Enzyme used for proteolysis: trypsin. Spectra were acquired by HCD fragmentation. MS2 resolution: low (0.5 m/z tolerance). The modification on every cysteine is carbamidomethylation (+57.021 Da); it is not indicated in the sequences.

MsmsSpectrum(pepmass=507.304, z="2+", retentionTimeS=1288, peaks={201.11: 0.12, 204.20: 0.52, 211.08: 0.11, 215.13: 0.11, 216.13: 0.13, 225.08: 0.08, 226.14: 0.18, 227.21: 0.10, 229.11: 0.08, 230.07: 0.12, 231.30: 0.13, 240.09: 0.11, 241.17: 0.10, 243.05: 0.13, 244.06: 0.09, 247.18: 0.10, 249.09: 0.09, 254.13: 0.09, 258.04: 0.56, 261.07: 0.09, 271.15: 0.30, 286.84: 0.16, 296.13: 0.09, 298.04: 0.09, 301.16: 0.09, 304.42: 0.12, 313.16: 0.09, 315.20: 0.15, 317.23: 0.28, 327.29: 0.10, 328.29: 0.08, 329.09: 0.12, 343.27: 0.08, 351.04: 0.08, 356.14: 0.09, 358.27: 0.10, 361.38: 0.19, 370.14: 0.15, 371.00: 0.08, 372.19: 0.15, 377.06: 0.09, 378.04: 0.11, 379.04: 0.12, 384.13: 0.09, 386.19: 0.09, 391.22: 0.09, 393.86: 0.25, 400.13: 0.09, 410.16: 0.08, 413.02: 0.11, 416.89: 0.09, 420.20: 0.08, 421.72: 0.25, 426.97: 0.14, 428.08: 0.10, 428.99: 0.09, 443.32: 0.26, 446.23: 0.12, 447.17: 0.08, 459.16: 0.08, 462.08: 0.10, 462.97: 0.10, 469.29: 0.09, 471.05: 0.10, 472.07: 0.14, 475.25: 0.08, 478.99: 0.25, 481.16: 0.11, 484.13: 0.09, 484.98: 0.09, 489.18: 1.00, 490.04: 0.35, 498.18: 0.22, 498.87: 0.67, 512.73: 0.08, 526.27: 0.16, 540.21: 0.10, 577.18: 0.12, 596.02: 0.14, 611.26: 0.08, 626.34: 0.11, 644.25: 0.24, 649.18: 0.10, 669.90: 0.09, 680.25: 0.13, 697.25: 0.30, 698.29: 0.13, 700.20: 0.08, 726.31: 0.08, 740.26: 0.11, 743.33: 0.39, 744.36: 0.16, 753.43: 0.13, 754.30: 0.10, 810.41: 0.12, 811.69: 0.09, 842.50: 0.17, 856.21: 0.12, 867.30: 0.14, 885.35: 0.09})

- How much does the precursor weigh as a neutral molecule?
  Taking the proton mass 1.00728 off the m/z and then multiplying by 2 gives 1012.593 Da.

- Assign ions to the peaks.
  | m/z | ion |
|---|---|
| 204.20 | y2+ |
| 743.33 | y6+ |
| 271.15 | b3+ |
| 697.25 | b6+ |
| 317.23 | y3+ |
| 644.25 | y5+ |
| 842.50 | y7+ |
| 744.36 | y6+ 13C |
| 370.14 | b4+ |
| 867.30 | b8+ |
| 243.05 | a3+ |
| 698.29 | b6+ 13C |
| 446.23 | y4+ |
| 810.41 | b7+ |
| 254.13 | b3-NH3+ |

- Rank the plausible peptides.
  GNVVK(but)EIGK
Estimated probability: 0.90

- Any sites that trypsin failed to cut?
  None.